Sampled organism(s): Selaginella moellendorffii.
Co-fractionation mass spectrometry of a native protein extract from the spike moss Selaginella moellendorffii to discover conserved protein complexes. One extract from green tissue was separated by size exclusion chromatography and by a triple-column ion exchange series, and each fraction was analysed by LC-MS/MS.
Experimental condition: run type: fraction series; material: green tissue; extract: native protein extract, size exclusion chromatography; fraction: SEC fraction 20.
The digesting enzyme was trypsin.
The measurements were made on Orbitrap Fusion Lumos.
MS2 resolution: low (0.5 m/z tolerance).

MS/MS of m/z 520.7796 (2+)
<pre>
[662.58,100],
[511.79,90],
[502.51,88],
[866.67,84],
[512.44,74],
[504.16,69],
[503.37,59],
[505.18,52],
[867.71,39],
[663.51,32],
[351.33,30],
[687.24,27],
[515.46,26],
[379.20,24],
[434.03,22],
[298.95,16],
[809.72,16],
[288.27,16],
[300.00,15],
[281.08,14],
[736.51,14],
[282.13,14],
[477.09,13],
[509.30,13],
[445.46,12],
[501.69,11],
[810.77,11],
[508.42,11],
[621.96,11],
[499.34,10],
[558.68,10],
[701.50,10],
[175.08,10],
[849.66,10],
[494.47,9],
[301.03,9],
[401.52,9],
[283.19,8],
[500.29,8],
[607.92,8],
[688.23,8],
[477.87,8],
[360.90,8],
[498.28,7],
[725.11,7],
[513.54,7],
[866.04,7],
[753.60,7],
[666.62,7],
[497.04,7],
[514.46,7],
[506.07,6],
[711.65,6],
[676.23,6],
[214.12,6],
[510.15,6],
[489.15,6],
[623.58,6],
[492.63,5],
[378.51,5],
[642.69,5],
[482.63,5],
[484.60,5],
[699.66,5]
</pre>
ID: SSGFFNLLR
Confidence: 99%
Chemical formula: C48H73N13O13; Mass error: -0.4 ppm; Intensity explained: 42%; Cleavages seen: 6 of 8; Measured neutral mass: 1039.545 Da
Explained peaks: b2 or y1 (175.08); b3-H2O (214.12); y2 (288.27); b4 (379.20); y3 (401.52); y7++ (434.03); b5-H2O (508.42); parent-H2O++ (511.79); y4 (515.46); y5 (662.58); y5 isotope (663.51); b7-NH3 (736.51); b7 (753.60); y6 (809.72); y6 isotope (810.77); b8-NH3 or y7-NH3 (849.66); y7 (866.67); y7 isotope (867.71)